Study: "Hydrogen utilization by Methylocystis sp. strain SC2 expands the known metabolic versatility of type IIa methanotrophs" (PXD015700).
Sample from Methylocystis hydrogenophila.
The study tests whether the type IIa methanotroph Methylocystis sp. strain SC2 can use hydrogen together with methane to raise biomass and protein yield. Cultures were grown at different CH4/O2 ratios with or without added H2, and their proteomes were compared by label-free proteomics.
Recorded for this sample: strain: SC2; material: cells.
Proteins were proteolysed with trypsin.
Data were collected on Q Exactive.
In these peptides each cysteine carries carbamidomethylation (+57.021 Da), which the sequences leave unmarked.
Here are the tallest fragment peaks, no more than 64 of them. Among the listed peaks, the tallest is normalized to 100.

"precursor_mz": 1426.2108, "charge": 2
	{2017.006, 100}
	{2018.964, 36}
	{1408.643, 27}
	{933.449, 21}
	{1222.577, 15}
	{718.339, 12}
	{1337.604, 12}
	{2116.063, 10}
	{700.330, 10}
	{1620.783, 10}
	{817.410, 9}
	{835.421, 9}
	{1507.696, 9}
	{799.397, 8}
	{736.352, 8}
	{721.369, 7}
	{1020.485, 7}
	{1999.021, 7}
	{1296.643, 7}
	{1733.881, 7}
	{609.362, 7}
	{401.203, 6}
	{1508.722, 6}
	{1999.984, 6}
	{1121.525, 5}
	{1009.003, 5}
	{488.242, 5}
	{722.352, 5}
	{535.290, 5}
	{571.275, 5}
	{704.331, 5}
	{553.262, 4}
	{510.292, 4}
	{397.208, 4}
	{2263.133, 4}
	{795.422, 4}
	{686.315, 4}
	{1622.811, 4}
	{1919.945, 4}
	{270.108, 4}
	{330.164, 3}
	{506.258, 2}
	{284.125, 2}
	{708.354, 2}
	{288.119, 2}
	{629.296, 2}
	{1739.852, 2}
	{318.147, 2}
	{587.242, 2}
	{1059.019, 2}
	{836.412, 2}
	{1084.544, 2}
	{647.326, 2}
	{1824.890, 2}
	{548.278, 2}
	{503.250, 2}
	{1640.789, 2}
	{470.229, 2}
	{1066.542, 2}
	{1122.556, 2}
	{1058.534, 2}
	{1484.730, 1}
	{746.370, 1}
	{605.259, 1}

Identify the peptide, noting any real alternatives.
{"ASELSTFVPGEILVADTTSPDWGTVMK": 0.99}

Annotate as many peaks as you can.
270.108 (b3-H2O) | 284.125 (int. PGE) | 288.119 (b3) | 330.164 (int. SEL) | 397.208 (int. PGEI) | 401.203 (b4) | 470.229 (b5-H2O) | 510.292 (int. PGEIL) | 535.290 (y5) | 571.275 (b6-H2O) | 609.362 (int. PGEILV) | 708.354 (a7) | 718.339 (b7-H2O) | 721.369 (y6) | 736.352 (b7) | 817.410 (b8-H2O) | 835.421 (b8) | 933.449 (y8) | 1009.003 (y19^2+) | 1020.485 (y9) | 1058.534 (y20^2+) | 1121.525 (y10) | 1222.577 (y11) | 1337.604 (y12) | 1408.643 (y13) | 1507.696 (y14) | 1620.783 (y15) | 1733.881 (y16) | 1919.945 (y18) | 1999.984 (y19-NH3) | 2017.006 (y19) | 2116.063 (y20) | 2263.133 (y21)

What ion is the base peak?
It is y19 at m/z 2017.006: the last 19 residues (PGEILVADTTSPDWGTVMK), charge 1+.

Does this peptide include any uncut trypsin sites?
None present.

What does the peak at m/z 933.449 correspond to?
The annotation at m/z 933.449 is y8, which stands for the last 8 residues (PDWGTVMK), charge 1+.

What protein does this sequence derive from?
Phosphoenolpyruvate synthase (ppsA, A0ABX6EJI6, Methylocystis rosea), residues 401 to 427; the same sequence is also encoded elsewhere (other genes: 1).